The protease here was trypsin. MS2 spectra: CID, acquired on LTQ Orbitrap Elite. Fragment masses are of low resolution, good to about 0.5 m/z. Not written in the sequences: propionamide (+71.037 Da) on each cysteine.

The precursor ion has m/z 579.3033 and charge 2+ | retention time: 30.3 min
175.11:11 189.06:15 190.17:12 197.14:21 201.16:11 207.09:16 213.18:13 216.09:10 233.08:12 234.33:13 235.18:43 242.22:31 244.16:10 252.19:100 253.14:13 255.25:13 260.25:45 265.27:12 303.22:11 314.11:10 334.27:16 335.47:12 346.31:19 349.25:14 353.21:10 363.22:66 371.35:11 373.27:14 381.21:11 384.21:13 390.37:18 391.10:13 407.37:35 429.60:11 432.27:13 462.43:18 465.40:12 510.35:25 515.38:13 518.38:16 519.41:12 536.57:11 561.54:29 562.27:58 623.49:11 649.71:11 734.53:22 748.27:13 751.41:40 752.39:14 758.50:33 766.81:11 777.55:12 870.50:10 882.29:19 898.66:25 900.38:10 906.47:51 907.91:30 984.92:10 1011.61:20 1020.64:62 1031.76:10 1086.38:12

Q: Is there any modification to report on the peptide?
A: No, there is none to report.

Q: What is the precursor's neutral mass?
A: Multiplying (m/z − 1.00728) by 2 gives a neutral mass of 1156.592 Da.

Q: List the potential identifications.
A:
#1 HNEEIQFLK (secure)

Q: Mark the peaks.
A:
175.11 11 ?
189.06 15 ?
190.17 12 ?
197.14 21 ?
201.16 11 ?
207.09 16 ?
213.18 13 ?
216.09 10 ?
233.08 12 ?
234.33 13 ?
235.18 43 b2-NH3
242.22 31 y2-H2O
244.16 10 ?
252.19 100 b2
253.14 13 ?
255.25 13 ?
260.25 45 y2
265.27 12 ?
303.22 11 ?
314.11 10 ?
334.27 16 ?
335.47 12 ?
346.31 19 ?
349.25 14 ?
353.21 10 a3
363.22 66 b3-H2O
371.35 11 ?
373.27 14 ?
381.21 11 b3
384.21 13 ?
390.37 18 y3-NH3
391.10 13 ?
407.37 35 y3
429.60 11 ?
432.27 13 ?
462.43 18 ?
465.40 12 ?
510.35 25 b4
515.38 13 ?
518.38 16 y4-NH3
519.41 12 ?
536.57 11 ?
561.54 29 ?
562.27 58 ?
623.49 11 b5
649.71 11 ?
734.53 22 ?
748.27 13 ?
751.41 40 b6
752.39 14 b6 iso1
758.50 33 ?
766.81 11 ?
777.55 12 y6
870.50 10 a7
882.29 19 ?
898.66 25 ?
900.38 10 ?
906.47 51 y7
907.91 30 ?
984.92 10 ?
1011.61 20 b8
1020.64 62 y8
1031.76 10 ?
1086.38 12 ?